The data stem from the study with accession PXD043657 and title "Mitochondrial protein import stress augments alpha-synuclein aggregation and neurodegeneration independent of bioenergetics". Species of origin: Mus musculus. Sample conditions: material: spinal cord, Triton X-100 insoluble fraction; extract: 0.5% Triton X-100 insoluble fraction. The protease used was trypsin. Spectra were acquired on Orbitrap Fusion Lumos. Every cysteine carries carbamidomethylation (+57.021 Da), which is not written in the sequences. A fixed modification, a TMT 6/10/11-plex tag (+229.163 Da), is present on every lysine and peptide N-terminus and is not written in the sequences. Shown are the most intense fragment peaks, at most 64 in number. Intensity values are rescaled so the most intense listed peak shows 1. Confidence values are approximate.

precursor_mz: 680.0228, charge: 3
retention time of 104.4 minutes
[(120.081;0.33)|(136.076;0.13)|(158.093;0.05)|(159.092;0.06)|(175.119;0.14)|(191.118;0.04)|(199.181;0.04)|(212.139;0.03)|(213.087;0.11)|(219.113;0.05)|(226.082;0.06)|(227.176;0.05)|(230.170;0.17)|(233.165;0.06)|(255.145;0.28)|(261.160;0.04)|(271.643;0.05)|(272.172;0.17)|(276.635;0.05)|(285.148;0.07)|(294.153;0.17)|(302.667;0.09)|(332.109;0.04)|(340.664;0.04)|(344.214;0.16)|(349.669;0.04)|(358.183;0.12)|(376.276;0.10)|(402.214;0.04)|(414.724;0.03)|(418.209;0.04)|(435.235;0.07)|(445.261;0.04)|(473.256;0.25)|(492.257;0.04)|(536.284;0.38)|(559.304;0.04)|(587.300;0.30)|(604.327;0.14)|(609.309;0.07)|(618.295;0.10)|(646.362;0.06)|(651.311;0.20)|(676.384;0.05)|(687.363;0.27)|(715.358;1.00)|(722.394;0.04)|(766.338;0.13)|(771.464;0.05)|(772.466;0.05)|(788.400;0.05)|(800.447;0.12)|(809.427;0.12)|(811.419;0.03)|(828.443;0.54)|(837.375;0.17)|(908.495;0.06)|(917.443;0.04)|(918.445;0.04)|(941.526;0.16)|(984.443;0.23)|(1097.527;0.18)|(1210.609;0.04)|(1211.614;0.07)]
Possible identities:
* NENQLIIFADDTYPR: 0.99
Mods: only the fixed ones | Molecular formula: C88[13C]4H141N22[15N]O29 | Bond coverage: 14 of 14 | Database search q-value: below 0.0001 | Taxon: Mus musculus | Order not shown by the fragments: none
Assigned peaks: 120.08 -> imm. F, 136.08 -> imm. Y, 158.09 -> y1-NH3, 175.12 -> y1, 191.12 -> internal FA-CO, 199.18 -> internal LI-CO, 219.11 -> internal FA, 227.18 -> internal LI, 230.17 -> cleaved tag, 233.17 -> internal IF-CO, 255.15 -> y2-NH3, 261.16 -> internal IF, 272.17 -> y2, 332.11 -> internal DDT, 344.21 -> b1, 418.21 -> y3-NH3, 435.24 -> y3, 445.26 -> a2, 473.26 -> b2, 536.28 -> y4, 559.30 -> a3, 587.30 -> b3, 651.31 -> y5, 687.36 -> a4, 715.36 -> b4, 766.34 -> y6, 800.45 -> a5, 811.42 -> b5-NH3, 828.44 -> b5, 837.38 -> y7, 941.53 -> b6, 984.44 -> y8, 1097.53 -> y9, 1210.61 -> y10